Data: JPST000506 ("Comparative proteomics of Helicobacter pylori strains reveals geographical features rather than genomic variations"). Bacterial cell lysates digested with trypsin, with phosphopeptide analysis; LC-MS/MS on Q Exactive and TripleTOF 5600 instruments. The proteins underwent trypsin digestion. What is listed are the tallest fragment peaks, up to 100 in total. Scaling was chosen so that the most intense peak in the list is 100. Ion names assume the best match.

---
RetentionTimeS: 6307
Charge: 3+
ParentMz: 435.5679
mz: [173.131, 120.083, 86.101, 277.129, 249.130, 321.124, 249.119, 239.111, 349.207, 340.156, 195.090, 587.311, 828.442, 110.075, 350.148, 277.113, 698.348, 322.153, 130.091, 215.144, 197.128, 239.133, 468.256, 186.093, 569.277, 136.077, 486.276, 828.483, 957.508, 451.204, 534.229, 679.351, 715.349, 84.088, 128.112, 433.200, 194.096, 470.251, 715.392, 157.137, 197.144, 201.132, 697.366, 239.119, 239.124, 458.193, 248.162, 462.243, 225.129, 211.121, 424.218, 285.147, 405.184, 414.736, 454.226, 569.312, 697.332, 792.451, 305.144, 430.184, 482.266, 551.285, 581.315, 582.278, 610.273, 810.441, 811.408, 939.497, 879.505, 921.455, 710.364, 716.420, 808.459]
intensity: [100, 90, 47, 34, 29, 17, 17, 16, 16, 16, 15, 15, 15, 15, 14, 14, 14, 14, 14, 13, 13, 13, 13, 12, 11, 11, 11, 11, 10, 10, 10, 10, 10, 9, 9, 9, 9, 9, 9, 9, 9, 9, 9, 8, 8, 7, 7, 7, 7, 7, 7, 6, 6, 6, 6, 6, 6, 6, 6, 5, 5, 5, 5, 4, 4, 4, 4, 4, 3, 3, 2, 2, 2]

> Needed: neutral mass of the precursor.
1303.682 Da, where the mass equals 3 times (m/z − 1.00728).

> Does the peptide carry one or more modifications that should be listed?
Nope.

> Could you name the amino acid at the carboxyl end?
It is lysine (K).

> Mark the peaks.
248.162	y2 +TK
349.207	y3 +T
486.276	y4 +H
587.311	y5 +T
828.442	y7 +IQ
414.736	y7++
957.508	y8 +E
468.256	y4-H2O
569.312	y5-H2O
697.366	y6-H2O
698.348	y6-NH3
810.441	y7-H2O
939.497	y8-H2O
470.251	y8-H2O++
173.131	a2
120.083	imm F

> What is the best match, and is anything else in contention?
SLFEIQTHTTK (almost certain)

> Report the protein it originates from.
Tellurite resistance TerB family protein (F7209_02145, A0ABD6HHS7, Helicobacter pylori), residues 196 to 206 (shared; other genes: 14).

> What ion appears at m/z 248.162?
Identity of m/z 248.162: y2 - the last 2 residues (TK), charge 1+.

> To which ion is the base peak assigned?
The peak at m/z 173.131 is assigned to a2, which represents the first 2 residues (SL), charge 1+, minus CO.